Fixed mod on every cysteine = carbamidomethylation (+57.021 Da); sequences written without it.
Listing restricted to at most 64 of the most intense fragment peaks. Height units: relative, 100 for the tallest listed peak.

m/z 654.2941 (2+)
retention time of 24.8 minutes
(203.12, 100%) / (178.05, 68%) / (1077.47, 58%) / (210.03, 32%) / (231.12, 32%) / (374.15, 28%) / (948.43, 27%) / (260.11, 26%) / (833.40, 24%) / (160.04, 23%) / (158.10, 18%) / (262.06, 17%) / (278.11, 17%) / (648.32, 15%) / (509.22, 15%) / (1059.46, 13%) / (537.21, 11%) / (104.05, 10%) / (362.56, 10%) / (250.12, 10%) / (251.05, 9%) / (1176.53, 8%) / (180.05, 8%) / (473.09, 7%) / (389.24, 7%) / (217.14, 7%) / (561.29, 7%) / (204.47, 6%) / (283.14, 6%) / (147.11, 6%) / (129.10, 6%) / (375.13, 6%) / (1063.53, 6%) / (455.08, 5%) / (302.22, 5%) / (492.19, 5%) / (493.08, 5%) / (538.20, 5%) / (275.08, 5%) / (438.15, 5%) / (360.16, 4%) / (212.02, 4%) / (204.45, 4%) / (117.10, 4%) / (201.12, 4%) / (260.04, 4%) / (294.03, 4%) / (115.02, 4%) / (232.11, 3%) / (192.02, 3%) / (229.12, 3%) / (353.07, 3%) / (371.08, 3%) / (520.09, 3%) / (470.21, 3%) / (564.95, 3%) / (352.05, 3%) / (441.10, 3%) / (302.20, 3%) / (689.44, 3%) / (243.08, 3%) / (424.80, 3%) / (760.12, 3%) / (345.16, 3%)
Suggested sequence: MVEDGQSGDLEK
Posterior probability: 99%
Calculated mass: 1306.5711 Da; Share of listed intensity explained: 43%; From protein: Ras-responsive element-binding protein 1 (RREB1, Q92766); Location: 191-202
Labelled peaks: 147.11 is y1, 389.24 is y3, 561.29 is y5, 648.32 is y6, 833.40 is y8, 948.43 is y9, 1077.47 is y10, 1176.53 is y11, 231.12 is b2, 360.16 is b3, 129.10 is y1-H2O, 1059.46 is y10-H2O, 203.12 is a2, 201.12 is int VE-CO, 229.12 is int VE, 104.05 is imm(M)

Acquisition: The sample was taken from Homo sapiens. The sample: strain: NB4; material: cells; extract: neutravidin pulldown of biotinylated proteins; method: BioID, label-free DDA, Q Exactive HF-X. Protein cleavage by trypsin. Fragmentation | HCD.